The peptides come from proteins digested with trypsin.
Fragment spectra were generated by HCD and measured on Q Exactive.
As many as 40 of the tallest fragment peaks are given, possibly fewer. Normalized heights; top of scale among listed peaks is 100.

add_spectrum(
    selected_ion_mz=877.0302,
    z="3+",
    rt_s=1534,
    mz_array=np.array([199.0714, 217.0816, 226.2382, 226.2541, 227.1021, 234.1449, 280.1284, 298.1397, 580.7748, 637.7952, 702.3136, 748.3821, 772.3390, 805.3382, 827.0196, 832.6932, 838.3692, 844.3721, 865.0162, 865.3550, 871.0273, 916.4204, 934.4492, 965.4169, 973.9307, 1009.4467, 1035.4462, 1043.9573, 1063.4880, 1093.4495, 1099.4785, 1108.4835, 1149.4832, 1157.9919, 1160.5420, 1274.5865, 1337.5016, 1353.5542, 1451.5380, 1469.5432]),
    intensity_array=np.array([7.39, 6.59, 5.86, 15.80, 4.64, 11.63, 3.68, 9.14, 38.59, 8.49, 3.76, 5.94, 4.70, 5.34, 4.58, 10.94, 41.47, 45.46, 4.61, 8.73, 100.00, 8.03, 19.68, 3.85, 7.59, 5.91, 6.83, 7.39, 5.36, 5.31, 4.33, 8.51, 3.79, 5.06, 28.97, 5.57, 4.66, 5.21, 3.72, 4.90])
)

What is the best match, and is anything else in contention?
ESVES[+79.9663]ADNKDAENPEGEQEKESK
Confidence: high, 99%

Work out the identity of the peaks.
prec-H2O+++ (871.03); prec-H3PO4+++ (844.37); y10++ (580.77); y10+ (1160.54); y8+ (934.45); y2+ (234.14); b3-H2O+ (298.14); y20-H3PO4++ (1108.48); y11++ (637.80); y16++ (916.42); y17++ (973.93); b2-H2O+ (199.07); y19-H3PO4++ (1043.96); b2+ (217.08); y6+ (748.38); y18++ (1009.45); y11+ (1274.59); y9+ (1063.49); b13+ (1469.54); int. PE (227.10); y17-NH3++ (965.42); b21-H3PO4++ (1149.48); y12++ (702.31); b13-H2O+ (1451.54)

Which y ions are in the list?
y2, y6, y8, y9, y10, y11, y12, y16, y17 and y18.